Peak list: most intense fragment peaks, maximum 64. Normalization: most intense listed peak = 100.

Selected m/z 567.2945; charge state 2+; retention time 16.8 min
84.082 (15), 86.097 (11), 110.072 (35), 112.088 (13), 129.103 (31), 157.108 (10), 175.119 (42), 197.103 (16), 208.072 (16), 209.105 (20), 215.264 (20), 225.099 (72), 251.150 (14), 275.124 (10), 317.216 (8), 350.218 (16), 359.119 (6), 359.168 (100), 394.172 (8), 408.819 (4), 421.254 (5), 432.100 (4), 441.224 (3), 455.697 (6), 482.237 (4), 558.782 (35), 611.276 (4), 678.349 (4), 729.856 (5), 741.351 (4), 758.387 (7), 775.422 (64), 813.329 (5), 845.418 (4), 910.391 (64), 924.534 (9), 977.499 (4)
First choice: RSDPNFKNR
Confidence: 95%
Could also be: nothing close
Modifications: none
Elemental formula: C47H76N18O15
Theoretical neutral mass: 1132.5738 Da
Mass error: +0.6 ppm
Matched intensity: 40%
Backbone bonds with an ion: 2 of 8
From protein: Mitochondrial import receptor subunit TOM20 homolog (Tomm20, Q9DCC8)
Protein positions: 29-37
Precursor neutral mass: 1132.574 Da
Residues the ladder does not order: R1-D3, P4-N8
What each peak is: 84.082 imm(K-NH3), 112.088 imm(R-NH3), 157.108 y1-H2O, 175.119 y1, 359.168 b3, 558.782 prec-NH3++, 775.422 y6

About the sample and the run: Species: Mus musculus. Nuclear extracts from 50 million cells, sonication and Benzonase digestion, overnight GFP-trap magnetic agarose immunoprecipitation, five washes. Sample details: material: nuclear extract; extract: GFP-trap immunoprecipitate. Proteins were proteolysed with trypsin. How were the spectra acquired? On Q Exactive HF-X, using HCD.